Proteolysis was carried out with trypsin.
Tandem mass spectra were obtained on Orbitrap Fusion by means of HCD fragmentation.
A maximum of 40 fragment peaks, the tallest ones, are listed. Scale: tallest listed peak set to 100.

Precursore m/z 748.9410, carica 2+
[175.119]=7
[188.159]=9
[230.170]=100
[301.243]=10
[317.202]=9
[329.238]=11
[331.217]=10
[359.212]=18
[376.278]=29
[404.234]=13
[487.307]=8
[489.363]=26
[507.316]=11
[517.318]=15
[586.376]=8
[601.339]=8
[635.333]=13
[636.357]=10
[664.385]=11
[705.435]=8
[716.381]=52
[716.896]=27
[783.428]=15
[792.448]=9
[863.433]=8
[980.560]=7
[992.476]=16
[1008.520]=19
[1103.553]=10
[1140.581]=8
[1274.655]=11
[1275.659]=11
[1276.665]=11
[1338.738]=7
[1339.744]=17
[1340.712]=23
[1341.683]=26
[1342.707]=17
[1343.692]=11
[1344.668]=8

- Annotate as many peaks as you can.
  - 230.170: intact tag
- 317.202: b1
- 376.278: y1
- 404.234: b2
- 489.363: y2
- 517.318: b3
- 586.376: y3-H2O
- 664.385: b4
- 705.435: y4
- 792.448: b5
- 980.560: y6
- 1008.520: b7

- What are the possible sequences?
  (tmt)-SSLFQTDLK(tmt)
How sure: 99%

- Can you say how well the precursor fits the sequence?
  The expected m/z is 748.9399, making the error +1.5 ppm.

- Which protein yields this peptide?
  Kinase D-interacting substrate of 220 kDa (KIDINS220, Q9ULH0), residues 1500 to 1508.